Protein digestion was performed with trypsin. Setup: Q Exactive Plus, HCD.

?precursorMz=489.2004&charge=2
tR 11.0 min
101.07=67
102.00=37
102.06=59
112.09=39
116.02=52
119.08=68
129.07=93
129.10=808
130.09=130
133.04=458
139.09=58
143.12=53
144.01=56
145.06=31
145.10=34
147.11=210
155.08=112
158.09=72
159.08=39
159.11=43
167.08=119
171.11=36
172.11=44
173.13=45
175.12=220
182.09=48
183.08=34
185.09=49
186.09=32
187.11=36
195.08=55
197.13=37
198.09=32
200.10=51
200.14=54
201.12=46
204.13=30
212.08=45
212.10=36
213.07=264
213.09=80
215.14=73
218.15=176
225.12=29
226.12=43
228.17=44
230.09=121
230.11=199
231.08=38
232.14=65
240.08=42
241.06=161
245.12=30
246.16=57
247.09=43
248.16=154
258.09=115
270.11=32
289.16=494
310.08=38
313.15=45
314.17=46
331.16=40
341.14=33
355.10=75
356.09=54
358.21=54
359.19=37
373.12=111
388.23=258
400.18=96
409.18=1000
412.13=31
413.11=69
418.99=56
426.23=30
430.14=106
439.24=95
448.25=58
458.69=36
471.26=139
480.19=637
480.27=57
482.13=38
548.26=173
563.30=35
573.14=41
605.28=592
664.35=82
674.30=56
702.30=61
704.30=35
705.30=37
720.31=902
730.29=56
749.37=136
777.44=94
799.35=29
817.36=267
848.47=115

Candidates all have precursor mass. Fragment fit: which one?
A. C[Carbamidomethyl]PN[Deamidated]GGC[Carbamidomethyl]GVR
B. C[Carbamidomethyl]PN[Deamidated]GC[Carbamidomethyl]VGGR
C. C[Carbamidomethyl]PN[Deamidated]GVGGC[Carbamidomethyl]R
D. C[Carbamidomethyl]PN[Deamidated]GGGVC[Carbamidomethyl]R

B

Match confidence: 0.99
Ion assignments: 175.12 [y1 +R], 232.14 [y2 +G], 289.16 [y3 +G], 388.23 [y4 +V], 548.26 [y5 +C[Carbamidomethyl]], 605.28 [y6 +G], 720.31 [y7 +N[Deamidated]], 817.36 [y8 +P], 409.18 [y8^2], 258.09 [b2 +C[Carbamidomethyl]P], 373.12 [b3 +N[Deamidated]], 430.14 [b4 +G], 158.09 [y1-17], 240.08 [b2-18], 355.10 [b3-18], 356.09 [b3-17], 412.13 [b4-18], 413.11 [b4-17], 573.14 [b5-17], 133.04 [a1], 230.09 [a2], 480.19 [precursor-18^2], 185.09 [internal-PN[Deamidated]-28], 213.09 [internal-PN[Deamidated]], 270.11 [internal-PN[Deamidated]G], 112.09 [immonium R-17]